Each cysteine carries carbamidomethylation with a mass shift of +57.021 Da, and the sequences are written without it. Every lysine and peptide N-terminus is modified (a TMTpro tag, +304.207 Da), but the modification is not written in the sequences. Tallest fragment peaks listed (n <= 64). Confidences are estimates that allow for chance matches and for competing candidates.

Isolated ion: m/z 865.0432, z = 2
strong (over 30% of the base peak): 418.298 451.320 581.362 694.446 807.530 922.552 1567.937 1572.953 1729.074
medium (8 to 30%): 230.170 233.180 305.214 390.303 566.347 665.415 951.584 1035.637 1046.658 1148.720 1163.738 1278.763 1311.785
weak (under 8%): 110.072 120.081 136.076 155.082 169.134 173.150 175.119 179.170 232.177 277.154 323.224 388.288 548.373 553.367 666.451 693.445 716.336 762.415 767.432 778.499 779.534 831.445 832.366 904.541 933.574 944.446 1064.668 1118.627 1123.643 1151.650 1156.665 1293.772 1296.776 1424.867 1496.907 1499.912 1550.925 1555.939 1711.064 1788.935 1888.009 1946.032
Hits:
  IYIIGSLVDK [0.99]
Elemental formula: C69[13C]14H139N13[15N]4O21 | Mass error: +2.1 ppm | Share of listed intensity explained: 74% | Bonds covered: 8 of 9 | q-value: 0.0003 | Source protein: tRNA methyltransferase 10 homolog C (TRMT10C, A0A9F2QWV9) | Position in protein: 296-305 | Protein's organism: Python bivittatus | Order not fixed by the main ion series: G5-S6
Labelled peaks:
1729.074 precursor
418.298 b1
581.362 b2
694.446 b3
451.320 y1
922.552 y6
807.530 b4
1035.637 y7
305.214 cleaved tag
566.347 y2
390.303 a1
1311.785 y9
665.415 y3
1278.763 b9
951.584 b6
1148.720 y8
1163.738 b8
1046.658 b7-18
666.451 a3
1064.668 b7
778.499 y4
933.574 b6-18
553.367 a2
136.076 imm Y
779.534 a4
1293.772 y9-18
904.541 y6-18
277.154 internal-YI

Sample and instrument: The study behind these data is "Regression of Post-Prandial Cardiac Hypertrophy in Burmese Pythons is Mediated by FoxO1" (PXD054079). organism=Python bivittatus. Experimental condition: material: heart ventricle tissue; mixed: pooled feeding timepoints (TMT multiplex). Proteins were cut into peptides with trypsin. MS instrument: Q Exactive HF-X. Fragment peaks have been charge-reduced to 1+ wherever their charge could be determined.